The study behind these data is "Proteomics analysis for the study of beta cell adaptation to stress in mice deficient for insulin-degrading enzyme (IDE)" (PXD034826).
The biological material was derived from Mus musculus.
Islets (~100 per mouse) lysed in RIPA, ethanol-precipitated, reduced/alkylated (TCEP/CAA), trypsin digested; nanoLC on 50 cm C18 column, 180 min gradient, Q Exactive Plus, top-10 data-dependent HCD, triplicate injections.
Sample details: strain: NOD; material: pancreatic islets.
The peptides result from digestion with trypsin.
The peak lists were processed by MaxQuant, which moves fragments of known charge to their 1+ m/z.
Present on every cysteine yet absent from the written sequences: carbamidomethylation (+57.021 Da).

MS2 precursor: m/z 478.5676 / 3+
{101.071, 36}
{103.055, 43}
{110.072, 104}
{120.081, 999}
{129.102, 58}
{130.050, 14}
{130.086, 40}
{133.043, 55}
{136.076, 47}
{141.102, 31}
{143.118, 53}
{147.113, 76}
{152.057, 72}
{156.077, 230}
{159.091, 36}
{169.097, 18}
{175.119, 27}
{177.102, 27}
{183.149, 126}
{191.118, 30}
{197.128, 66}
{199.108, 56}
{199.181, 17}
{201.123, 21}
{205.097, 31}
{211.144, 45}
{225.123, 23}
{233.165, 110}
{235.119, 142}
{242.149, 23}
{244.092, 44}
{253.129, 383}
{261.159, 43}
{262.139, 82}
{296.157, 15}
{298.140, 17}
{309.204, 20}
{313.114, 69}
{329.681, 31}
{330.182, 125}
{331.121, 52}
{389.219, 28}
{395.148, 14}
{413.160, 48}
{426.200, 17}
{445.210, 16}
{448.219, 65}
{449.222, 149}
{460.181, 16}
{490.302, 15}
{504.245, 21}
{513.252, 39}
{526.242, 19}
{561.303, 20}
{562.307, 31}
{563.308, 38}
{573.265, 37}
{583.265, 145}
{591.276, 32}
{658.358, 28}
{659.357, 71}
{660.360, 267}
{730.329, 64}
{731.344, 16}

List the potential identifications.
FIQDSIFGLCPH (very high)

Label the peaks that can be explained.
101.07 -> imm(Q), 110.07 -> imm(H), 120.08 -> imm(F), 133.04 -> imm(C(cam)), 156.08 -> y1, 177.10 -> internal-FG-CO, 201.12 -> internal-SI, 205.10 -> internal-FG, 233.17 -> a2, 235.12 -> y2-H2O, 242.15 -> internal-IQ, 244.09 -> internal-QD, 253.13 -> y2, 261.16 -> b2, 389.22 -> b3, 395.15 -> y3-H2O, 413.16 -> y3, 504.25 -> b4, 526.24 -> y4, 573.27 -> b5-H2O, 583.27 -> y5, 591.28 -> b5, 730.33 -> y6

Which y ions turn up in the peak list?
y1, y2, y3, y4, y5 and y6.